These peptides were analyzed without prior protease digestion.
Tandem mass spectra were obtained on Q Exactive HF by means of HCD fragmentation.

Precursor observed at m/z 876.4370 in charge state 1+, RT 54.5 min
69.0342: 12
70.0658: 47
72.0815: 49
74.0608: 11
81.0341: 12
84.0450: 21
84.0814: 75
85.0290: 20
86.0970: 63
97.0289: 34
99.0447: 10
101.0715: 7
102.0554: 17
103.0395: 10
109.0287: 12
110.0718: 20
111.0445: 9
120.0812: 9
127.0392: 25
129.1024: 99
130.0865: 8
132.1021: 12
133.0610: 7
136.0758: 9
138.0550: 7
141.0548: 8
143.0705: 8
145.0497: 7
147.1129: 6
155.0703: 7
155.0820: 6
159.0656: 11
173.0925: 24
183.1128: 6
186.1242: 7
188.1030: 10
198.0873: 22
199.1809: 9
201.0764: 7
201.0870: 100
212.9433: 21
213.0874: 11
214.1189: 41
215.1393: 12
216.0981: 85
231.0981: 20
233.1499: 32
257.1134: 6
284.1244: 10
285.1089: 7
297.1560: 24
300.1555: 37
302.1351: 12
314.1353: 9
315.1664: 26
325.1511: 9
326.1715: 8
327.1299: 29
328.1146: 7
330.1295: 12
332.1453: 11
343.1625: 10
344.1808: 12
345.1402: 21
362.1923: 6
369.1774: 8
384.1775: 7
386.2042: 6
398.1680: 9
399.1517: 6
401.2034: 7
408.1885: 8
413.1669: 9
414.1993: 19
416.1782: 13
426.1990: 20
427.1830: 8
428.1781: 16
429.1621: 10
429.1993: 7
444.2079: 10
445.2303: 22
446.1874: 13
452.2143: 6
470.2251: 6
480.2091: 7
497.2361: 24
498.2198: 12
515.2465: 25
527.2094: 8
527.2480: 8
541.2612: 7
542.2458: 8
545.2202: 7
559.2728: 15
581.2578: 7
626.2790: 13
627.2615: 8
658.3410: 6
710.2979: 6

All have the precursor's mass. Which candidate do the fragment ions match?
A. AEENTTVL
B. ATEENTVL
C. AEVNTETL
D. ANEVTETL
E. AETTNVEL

C
b and y ions matched in the spectrum: 4 for A, 4 for B, 7 for C, 5 for D and 3 for E.

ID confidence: 0.99
Explained peaks: b2+ at 201.0870; Imm-L/I at 86.0970; Imm-V at 72.0815; b3+ at 300.1555; y2+ at 233.1499; internal NTE-H2O at 327.1299; internal VNT at 315.1664; b5+ at 515.2465; internal VNT-H2O at 297.1560; a2+ at 173.0925; b5-H2O+ at 497.2361; y4-H2O+ at 445.2303; Imm-E-H2O at 84.0450; internal NTE at 345.1402; b4+ at 414.1993; Imm-E at 102.0554; y5-H2O+ at 559.2728; internal NTET at 446.1874; b6-H2O+ at 626.2790; y1+ at 132.1021; y3-H2O+ at 344.1808; b5-NH3+ at 498.2198; y2-H2O+ at 215.1393; internal TET at 332.1453; Imm-T at 74.0608; internal EVNT at 444.2079; internal EVN at 343.1625; internal TET-H2O at 314.1353; internal EVN-H2O at 325.1511; b6-NH3+ at 627.2615; y6-H2O+ at 658.3410; y3+ at 362.1923; a4+ at 386.2042